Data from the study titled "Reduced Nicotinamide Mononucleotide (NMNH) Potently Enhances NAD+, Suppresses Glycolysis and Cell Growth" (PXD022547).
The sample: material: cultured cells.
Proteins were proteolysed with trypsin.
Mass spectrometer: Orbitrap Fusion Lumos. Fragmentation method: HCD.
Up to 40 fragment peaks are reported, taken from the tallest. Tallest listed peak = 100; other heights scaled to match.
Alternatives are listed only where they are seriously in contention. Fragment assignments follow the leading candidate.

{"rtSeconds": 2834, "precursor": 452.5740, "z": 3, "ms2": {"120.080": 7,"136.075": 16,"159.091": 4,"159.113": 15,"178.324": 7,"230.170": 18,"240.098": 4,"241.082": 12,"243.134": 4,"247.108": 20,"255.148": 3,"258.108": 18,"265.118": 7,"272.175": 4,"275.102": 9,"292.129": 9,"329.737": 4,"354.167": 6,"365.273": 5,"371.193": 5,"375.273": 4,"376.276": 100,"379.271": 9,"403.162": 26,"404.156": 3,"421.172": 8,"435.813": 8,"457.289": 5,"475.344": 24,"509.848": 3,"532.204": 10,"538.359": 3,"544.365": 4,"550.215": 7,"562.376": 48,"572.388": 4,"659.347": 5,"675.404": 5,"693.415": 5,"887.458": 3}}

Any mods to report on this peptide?
Yes, report a TMT 6/10/11-plex tag on K9.

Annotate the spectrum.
[(376.28, "y1 +K(tmt)"), (475.34, "y2 +V"), (562.38, "y3 +S"), (693.42, "y4 +M"), (421.17, "b3 +EYQ"), (550.22, "b4 +E"), (544.37, "y3-H2O"), (675.40, "y4-H2O"), (275.10, "b2-H2O"), (403.16, "b3-H2O"), (532.20, "b4-H2O"), (265.12, "a2"), (240.10, "int QE-H2O"), (243.13, "int EL"), (258.11, "int QE"), (292.13, "int YQ"), (371.19, "int QEL"), (136.08, "immonium Y"), (230.17, "whole tag")]

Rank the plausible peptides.
EYQELMSVK(tmt) - fairly confident, 95%